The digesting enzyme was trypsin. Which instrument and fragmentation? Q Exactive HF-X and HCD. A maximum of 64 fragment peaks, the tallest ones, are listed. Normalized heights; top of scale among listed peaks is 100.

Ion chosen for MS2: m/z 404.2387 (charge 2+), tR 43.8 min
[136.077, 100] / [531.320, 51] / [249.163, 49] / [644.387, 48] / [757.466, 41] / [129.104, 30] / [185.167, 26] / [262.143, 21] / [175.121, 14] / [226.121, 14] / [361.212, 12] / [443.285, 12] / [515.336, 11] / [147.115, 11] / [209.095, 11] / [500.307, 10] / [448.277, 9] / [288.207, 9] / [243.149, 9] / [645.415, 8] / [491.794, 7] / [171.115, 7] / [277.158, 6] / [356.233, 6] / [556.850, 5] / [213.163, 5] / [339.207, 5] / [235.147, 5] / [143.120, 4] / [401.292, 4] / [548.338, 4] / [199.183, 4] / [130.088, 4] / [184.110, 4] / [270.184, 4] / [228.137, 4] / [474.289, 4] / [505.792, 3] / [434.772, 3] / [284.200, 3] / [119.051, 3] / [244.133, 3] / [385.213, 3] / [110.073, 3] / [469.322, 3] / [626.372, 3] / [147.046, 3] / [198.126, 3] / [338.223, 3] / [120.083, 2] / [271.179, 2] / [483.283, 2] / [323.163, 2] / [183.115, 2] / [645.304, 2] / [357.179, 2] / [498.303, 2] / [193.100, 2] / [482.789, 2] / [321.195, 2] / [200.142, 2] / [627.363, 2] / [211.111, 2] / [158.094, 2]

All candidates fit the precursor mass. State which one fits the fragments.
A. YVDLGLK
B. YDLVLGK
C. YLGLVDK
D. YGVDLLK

C: YLGLVDK.

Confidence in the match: firm
Peak labels: y1-H2O at 129.104, y1-NH3 at 130.088, immonium Y at 136.077, int. LG-CO at 143.120, y1 at 147.115, int. LG at 171.115, int. LV-CO at 185.167, int. LV at 213.163, y2-H2O at 244.133, a2 at 249.163, y2 at 262.143, int. GLV at 270.184, b2 at 277.158, int. LGL at 284.200, y3 at 361.212, int. GLVD at 385.213, y5 at 531.320